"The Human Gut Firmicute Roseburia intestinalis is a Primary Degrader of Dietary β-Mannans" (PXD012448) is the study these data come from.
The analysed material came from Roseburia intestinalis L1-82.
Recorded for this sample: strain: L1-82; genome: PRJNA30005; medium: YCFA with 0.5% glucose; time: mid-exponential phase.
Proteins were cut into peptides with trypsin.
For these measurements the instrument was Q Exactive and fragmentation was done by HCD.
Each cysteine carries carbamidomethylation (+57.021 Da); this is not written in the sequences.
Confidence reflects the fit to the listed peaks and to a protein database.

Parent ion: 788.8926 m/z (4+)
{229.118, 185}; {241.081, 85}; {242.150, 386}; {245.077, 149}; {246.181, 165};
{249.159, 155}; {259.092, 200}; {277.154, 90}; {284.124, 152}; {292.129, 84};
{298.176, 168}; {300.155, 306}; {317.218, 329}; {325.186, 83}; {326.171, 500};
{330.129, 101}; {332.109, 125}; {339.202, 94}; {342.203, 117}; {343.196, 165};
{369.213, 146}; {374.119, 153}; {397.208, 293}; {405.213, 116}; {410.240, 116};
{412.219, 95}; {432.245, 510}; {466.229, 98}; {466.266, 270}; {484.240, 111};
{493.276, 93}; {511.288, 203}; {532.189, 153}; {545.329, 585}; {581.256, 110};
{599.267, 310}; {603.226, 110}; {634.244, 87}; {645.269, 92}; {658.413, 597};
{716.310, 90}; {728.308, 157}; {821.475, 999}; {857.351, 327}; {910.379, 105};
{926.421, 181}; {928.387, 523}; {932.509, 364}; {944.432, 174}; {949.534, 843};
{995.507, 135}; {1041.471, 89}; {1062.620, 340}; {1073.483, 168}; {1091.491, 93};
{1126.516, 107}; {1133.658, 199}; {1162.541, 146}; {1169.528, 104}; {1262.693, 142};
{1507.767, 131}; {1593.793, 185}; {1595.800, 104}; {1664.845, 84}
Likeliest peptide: GLATSVGDEGGFAPDLASDEEAIQYILDAVK via the M+1 peak (0.99)
Formula: C138H215N33O51
Matched intensity: 78%
Bond coverage: 17 of 30
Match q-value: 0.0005
Measured neutral mass: 3151.541 Da (M+1 peak)
Fragment annotation: {"y2+": 246.181, "y3+": 317.218, "y4+": 432.245, "y5+": 545.329, "y6+": 658.413, "y7+": 821.475, "y8+": 949.534, "y9+": 1062.620, "y10+": 1133.658, "y11+": 1262.693, "y14+": 1593.793, "y15+": 1664.845, "y18++": 995.507, "b3+": 242.150, "b4+": 343.196, "b11+": 944.432, "b12+": 1091.491, "b13+": 1162.541, "y8-NH3+": 932.509, "y8-H2O++": 466.266, "b4-H2O+": 325.186, "b5-H2O+": 412.219, "b6-H2O+": 511.288, "b11-H2O+": 926.421, "b12-H2O+": 1073.483, "int. DL": 229.118, "int. EE-H2O": 241.081, "int. DE": 245.077, "int. YI-CO": 249.159, "int. EE": 259.092, "int. YI": 277.154, "int. APD": 284.124, "int. QY": 292.129, "int. DLA": 300.155, "int. PDL": 326.171, "int. EEA": 330.129, "int. SDE": 332.109, "int. ILD": 342.203, "int. DEE": 374.119, "int. APDL": 397.208, "int. IQY": 405.213, "int. PDLAS": 484.240, "int. PDLASD": 599.267}